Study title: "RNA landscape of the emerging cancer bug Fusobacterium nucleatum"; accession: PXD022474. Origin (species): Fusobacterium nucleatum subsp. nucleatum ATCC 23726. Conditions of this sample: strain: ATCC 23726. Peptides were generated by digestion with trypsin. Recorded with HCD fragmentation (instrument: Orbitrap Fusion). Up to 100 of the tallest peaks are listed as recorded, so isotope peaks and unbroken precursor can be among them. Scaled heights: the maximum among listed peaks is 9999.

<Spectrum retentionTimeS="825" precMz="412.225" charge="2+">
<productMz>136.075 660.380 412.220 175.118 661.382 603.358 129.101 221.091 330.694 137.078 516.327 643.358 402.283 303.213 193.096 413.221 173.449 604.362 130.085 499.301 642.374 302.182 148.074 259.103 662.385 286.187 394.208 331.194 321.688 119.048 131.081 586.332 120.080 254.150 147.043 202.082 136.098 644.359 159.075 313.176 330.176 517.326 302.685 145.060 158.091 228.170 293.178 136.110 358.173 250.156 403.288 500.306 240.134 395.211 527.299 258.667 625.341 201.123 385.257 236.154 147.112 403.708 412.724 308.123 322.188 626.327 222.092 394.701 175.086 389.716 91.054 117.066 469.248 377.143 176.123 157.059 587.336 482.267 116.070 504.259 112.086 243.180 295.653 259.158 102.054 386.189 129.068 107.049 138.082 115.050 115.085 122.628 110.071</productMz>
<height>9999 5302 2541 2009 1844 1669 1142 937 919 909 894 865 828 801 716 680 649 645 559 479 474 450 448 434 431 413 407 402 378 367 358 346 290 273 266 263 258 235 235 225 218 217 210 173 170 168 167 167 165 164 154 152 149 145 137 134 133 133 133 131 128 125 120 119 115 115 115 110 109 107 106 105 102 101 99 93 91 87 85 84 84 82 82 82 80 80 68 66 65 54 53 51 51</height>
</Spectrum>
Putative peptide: YGSNVKR
P(correct): 99%
Molecular formula: C35H58N12O11; Calculated monoisotopic mass: 822.4348 Da; Backbone bonds with an ion: 6 of 6; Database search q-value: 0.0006; Residues whose order the peaks leave open: none
Identified fragments:
y1: 175.118
y2: 303.213
y3: 402.283
y4: 516.327
y4 2+: 258.667
y5: 603.358
y5 2+: 302.182
y6: 660.380
y6 2+: 330.694
b2: 221.091
b3: 308.123
y1-NH3: 158.091
y2-NH3: 286.187
y3-NH3: 385.257
y4-NH3: 499.301
y4-NH3 2+: 250.156
y5-NH3: 586.332
y5-H2O 2+: 293.178
y6-H2O: 642.374
y6-NH3: 643.358
y6-H2O 2+: 321.688
a2: 193.096
parent-NH3 2+: 403.708
int. GS-CO: 117.066
int. GS: 145.060
int. SN: 202.082
int. VK: 228.170
int. GSN: 259.103
int. GSNV: 358.173
imm R-NH3: 112.086
imm Y: 136.075
imm Y isotope: 137.078
imm Y 2nd isotope: 138.082
y1 isotope: 176.123
b2 isotope: 222.092
y5 2+ isotope: 302.685
y6-H2O 2+ isotope: 322.188
y6 2+ isotope: 331.194
y3 isotope: 403.288
y4-NH3 isotope: 500.306
y4 isotope: 517.326
y5-NH3 isotope: 587.336
y5 isotope: 604.362
y6-NH3 isotope: 644.359
y6 isotope: 661.382
y6 2nd isotope: 662.385